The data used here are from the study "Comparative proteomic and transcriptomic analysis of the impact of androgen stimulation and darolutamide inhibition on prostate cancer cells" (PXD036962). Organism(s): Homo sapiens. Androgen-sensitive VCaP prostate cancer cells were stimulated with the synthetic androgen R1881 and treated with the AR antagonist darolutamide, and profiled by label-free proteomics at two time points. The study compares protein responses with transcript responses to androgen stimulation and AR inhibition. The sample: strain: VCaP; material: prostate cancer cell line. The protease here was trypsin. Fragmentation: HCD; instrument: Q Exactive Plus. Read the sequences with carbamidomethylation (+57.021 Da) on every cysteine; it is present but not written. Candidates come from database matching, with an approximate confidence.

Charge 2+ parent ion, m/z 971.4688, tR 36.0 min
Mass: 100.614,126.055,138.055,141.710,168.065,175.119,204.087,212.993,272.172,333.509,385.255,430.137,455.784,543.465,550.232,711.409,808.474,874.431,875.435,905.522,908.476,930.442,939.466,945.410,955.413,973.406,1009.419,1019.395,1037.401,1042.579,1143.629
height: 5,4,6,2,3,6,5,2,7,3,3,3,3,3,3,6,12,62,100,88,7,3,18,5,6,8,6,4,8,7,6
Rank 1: (pyro)-QNM(ox)GPSGQTHPPPQTLPR, 99%
PTMs: cyclisation to pyroglutamate on the N-terminus and oxidation on M3; Molecular formula: C82H128N26O27S; Monoisotopic mass: 1940.9163 Da; Error: +3.5 ppm; Share of listed intensity explained: 45%; From protein: RNA-binding protein 12 (RBM12, Q9NTZ6); Location: 393-410; Neutral mass: 1940.923 Da
Peak labels:
ion	m/z
y8	905.522
parent-CH4SO++	939.466
y7	808.474
b10	1037.401
b10-CH4SO	973.406
y2	272.172
y9	1042.579
a10	1009.419
y1	175.119
y6	711.409
y10	1143.629
b10-H2O	1019.395
b4	430.137
y3	385.255